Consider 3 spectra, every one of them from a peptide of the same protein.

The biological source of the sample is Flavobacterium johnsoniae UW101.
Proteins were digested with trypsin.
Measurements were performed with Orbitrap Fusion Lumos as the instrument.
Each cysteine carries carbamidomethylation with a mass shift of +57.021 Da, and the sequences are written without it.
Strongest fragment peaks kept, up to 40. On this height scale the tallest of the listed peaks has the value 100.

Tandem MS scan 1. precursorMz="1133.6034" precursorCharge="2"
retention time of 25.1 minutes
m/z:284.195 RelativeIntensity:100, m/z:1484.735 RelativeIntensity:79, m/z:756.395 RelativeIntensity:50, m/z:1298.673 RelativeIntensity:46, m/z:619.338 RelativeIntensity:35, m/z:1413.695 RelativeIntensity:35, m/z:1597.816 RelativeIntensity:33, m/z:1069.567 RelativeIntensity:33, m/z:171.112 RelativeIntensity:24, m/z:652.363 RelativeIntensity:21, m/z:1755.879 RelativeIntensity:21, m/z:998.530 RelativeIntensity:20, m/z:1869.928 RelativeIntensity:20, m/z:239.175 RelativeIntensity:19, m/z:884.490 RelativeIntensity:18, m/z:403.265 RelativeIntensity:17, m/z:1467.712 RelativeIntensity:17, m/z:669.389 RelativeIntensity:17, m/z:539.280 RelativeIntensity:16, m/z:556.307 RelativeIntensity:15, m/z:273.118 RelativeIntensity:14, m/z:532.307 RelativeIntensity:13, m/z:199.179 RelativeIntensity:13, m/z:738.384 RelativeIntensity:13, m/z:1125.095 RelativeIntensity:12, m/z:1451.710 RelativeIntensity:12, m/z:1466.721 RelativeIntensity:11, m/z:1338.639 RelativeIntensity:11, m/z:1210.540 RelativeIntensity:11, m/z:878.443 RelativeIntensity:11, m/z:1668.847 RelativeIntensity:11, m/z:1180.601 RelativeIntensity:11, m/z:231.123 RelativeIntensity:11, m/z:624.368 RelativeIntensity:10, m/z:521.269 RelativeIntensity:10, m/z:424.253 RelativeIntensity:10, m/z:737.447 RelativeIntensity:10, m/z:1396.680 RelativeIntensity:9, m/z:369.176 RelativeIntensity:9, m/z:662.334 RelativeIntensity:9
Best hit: GLLINSAIADTQANKHSEGAKK (0.99)
Peak labels: b2 = 171.112, internal NSA = 273.118, b3 = 284.195, y4 = 403.265, y5 = 532.307, y6 = 619.338, b7-NH3 = 652.363, b7 = 669.389, y7-H2O = 738.384, y7 = 756.395, y17^2 = 878.443, y8 = 884.490, y9 = 998.530, y10 = 1069.567, parent-NH3^2 = 1125.095, y12 = 1298.673, y13-NH3 = 1396.680, y13 = 1413.695, y14-H2O = 1466.721, y14-NH3 = 1467.712, y14 = 1484.735, y15 = 1597.816, y16 = 1668.847, y17 = 1755.879, y18 = 1869.928

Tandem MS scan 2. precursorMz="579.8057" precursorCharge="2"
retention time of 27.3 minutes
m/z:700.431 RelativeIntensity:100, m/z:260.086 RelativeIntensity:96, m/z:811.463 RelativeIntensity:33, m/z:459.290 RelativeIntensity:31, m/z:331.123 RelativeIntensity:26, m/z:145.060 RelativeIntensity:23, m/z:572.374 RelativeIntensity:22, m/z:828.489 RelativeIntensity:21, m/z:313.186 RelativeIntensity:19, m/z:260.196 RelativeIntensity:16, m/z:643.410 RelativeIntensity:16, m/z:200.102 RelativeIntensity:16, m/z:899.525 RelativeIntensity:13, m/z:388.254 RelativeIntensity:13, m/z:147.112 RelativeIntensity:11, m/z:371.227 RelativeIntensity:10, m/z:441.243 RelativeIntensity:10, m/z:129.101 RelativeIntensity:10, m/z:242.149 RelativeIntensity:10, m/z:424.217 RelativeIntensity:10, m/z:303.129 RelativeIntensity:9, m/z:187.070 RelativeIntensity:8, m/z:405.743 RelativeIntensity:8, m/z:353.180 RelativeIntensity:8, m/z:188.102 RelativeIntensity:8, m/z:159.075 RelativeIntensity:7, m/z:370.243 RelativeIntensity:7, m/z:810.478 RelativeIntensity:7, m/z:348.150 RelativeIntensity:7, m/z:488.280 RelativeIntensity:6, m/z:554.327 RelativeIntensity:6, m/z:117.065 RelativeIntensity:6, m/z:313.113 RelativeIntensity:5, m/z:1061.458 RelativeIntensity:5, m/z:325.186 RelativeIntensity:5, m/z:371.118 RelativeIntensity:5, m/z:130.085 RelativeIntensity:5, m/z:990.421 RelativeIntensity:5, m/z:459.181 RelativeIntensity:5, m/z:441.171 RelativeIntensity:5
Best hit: SGDAQGALAQLK (0.99)
Peak labels: a2 = 117.065, y1-H2O = 129.101, y1-NH3 = 130.085, b2 = 145.060, y1 = 147.112, internal DA-CO = 159.075, internal DA = 187.070, internal AQ = 200.102, internal QL = 242.149, b3 = 260.086, y2 = 260.196, a4 = 303.129, b4-H2O = 313.113, internal LAQ = 313.186, b4 = 331.123, y3-H2O = 370.243, y3-NH3 = 371.227, y3 = 388.254, b5-H2O = 441.171, b5 = 459.181, y4 = 459.290, y5 = 572.374, y6 = 643.410, y7 = 700.431, y8-NH3 = 811.463, y8 = 828.489, y9 = 899.525

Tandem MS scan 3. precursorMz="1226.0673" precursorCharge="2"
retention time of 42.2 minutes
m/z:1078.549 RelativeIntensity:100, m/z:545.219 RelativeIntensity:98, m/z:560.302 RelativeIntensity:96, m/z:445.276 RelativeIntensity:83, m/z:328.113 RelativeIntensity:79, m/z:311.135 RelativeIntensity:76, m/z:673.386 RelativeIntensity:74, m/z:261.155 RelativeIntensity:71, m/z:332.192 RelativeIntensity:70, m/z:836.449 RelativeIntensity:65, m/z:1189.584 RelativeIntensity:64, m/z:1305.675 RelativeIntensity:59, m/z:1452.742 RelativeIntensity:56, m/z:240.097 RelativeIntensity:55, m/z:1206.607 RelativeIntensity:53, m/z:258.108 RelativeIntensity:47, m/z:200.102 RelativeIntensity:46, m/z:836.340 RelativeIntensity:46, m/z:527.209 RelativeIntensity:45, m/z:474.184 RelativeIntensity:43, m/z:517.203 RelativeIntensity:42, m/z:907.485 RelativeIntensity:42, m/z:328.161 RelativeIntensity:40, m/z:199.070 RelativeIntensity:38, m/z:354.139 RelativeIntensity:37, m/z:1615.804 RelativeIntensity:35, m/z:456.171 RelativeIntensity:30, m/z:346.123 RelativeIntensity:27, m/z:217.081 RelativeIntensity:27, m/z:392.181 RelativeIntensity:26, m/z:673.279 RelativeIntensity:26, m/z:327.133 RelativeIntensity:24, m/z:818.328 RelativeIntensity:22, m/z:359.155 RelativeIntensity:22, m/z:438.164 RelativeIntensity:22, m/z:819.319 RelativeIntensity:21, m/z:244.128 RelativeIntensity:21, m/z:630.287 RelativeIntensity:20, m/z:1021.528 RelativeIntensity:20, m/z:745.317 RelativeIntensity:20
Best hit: DTEQAQYYFVQGNAYLDLANK (0.99)
Peak labels: b2-H2O = 199.070, internal QA = 200.102, b2 = 217.081, internal EQ-H2O = 240.097, y2-NH3 = 244.128, internal EQ = 258.108, y2 = 261.155, internal YY = 327.133, b3-H2O = 328.113, internal QAQ = 328.161, y3 = 332.192, b3 = 346.123, internal TEQ = 359.155, internal YLD = 392.181, y4 = 445.276, b4-H2O = 456.171, b4 = 474.184, b5-H2O = 527.209, b5 = 545.219, y5 = 560.302, b6 = 673.279, y6 = 673.386, b7-H2O = 818.328, b7-NH3 = 819.319, b7 = 836.340, y7 = 836.449, y8 = 907.485, y9 = 1021.528, y10 = 1078.549, y11-NH3 = 1189.584, y11 = 1206.607, y12 = 1305.675, y13 = 1452.742, y14 = 1615.804

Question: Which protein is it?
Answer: Tetratricopeptide TPR_2 repeat protein (Fjoh_2585, A5FGQ1).

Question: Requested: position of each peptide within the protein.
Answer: SGDAQGALAQLK (34-45), DTEQAQYYFVQGNAYLDLANK (56-76), GLLINSAIADTQANKHSEGAKK (119-140).

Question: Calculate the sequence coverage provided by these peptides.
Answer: 55 of 424 amino acid residues (13%).